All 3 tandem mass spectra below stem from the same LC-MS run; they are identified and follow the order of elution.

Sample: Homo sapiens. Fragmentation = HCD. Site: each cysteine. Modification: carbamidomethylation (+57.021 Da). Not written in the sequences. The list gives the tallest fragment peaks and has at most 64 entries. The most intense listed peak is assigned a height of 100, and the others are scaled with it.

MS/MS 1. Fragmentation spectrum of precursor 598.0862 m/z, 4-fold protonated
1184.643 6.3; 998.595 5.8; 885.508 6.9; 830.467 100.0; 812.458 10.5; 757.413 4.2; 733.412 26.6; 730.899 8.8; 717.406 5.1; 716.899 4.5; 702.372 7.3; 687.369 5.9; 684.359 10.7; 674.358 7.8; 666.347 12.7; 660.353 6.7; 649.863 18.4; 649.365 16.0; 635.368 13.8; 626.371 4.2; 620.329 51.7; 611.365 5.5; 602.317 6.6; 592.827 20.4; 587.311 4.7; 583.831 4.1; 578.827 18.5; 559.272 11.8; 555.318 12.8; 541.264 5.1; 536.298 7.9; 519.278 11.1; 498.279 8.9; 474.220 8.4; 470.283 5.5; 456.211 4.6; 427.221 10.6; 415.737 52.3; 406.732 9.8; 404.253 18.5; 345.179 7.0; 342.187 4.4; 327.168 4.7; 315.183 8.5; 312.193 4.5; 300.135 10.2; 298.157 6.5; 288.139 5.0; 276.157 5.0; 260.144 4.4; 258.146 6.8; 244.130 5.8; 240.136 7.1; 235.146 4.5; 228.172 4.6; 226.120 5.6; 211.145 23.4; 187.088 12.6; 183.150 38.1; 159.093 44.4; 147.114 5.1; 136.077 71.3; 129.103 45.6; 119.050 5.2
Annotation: 147.11 is y1, 276.16 is y2, 404.25 is y3, 519.28 is y4, 260.14 is y4(2+), 620.33 is y5, 733.41 is y6, 830.47 is y7, 415.74 is y7(2+), 498.28 is y13(3+), 1184.64 is b11, 592.83 is b11(2+), 730.90 is b13(2+), 885.51 is b16(2+), 129.10 is y1-H2O, 258.15 is y2-H2O, 602.32 is y5-H2O, 812.46 is y7-H2O, 406.73 is y7-H2O(2+), 583.83 is b11-H2O(2+), 183.15 is internal-PL-CO, 211.15 is internal-PL, 244.13 is internal-DK, 288.14 is internal-MGV, 312.19 is internal-PLT, 327.17 is internal-TDK-H2O, 342.19 is internal-PLM, 345.18 is internal-TDK, 427.22 is internal-PLTD, 470.28 is internal-MKPL, 474.22 is internal-TDKE, 555.32 is internal-PLTDK, 611.37 is internal-PLMGVI, 684.36 is internal-PLTDKE, 136.08 is Imm-Y
Suggested sequence: (+42.01)-GSIKMKPLMGVIYVPLTDKEK [high, 90%]
Precursor neutral mass: 2388.316 Da

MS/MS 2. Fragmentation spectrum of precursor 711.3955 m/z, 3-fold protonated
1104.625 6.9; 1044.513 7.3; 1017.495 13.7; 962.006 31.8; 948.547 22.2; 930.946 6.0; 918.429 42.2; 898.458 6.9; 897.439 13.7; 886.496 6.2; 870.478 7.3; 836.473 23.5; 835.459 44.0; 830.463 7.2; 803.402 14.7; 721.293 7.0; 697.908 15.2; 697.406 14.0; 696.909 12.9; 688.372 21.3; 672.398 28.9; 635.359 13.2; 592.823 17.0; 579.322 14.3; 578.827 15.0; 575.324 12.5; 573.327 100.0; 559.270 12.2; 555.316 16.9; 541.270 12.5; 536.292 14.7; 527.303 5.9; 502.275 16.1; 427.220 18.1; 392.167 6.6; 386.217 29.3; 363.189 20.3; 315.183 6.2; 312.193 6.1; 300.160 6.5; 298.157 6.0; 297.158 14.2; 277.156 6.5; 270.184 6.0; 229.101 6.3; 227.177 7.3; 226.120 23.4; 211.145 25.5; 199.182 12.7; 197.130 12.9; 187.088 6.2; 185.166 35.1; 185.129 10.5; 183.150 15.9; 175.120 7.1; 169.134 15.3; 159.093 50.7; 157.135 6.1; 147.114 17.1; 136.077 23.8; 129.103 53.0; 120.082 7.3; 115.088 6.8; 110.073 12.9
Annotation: 147.11 is y1, 363.19 is y3, 573.33 is y5, 672.40 is y6, 835.46 is y7, 948.55 is y8, 1104.63 is y10, 300.16 is b3, 129.10 is y1-H2O, 555.32 is y5-H2O, 270.18 is internal-GVI, 312.19 is internal-PLT, 427.22 is internal-PLTD, 136.08 is Imm-Y
Suggested sequence: (+42.01)-GSIKMKPLMGVIYVPLTDK [high, 90%]
Precursor neutral mass: 2131.165 Da

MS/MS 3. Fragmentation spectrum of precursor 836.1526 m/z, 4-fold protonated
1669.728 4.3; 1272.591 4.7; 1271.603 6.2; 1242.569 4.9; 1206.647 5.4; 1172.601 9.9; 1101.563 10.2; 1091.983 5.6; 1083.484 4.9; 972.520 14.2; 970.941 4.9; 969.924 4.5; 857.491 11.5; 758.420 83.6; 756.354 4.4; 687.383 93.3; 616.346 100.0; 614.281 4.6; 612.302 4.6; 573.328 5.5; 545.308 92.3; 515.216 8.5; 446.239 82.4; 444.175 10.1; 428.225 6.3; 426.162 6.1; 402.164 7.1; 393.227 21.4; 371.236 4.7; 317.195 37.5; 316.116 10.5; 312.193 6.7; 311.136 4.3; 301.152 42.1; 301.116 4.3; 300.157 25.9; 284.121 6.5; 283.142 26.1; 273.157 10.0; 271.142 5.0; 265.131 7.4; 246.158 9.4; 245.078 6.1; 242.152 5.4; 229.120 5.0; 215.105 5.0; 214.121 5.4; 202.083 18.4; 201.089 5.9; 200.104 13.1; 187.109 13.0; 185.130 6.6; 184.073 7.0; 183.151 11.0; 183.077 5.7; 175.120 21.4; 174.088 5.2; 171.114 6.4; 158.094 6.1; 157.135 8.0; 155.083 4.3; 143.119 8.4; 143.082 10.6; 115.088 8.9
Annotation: 175.12 is y1, 246.16 is y2, 317.20 is y3, 446.24 is y4, 545.31 is y5, 273.16 is y5(2+), 616.35 is y6, 687.38 is y7, 758.42 is y8, 857.49 is y9, 972.52 is y10, 1101.56 is y11, 1172.60 is y12, 187.11 is b2, 158.09 is y1-NH3, 428.23 is y4-H2O, 115.09 is internal-AA-CO, 143.08 is internal-AA, 143.12 is internal-VA-CO, 157.14 is internal-LA-CO, 171.11 is internal-VA, 183.08 is internal-AE-H2O, 185.13 is internal-LA, 200.10 is internal-QA, 201.09 is internal-AE, 214.12 is internal-AAA, 215.11 is internal-DV, 229.12 is internal-VE, 242.15 is internal-LQ, 245.08 is internal-ED, 271.14 is internal-AQA, 300.16 is internal-AVE, 301.12 is internal-GEN, 312.19 is internal-PIT, 316.12 is internal-AED, 402.16 is internal-TGEN, 444.18 is internal-QAED, 612.30 is internal-PITGEN
Suggested sequence: SVPCQDPITGENLASCLQAQAEDVAAAVEAAR [high, 90%]
Precursor neutral mass: 3340.581 Da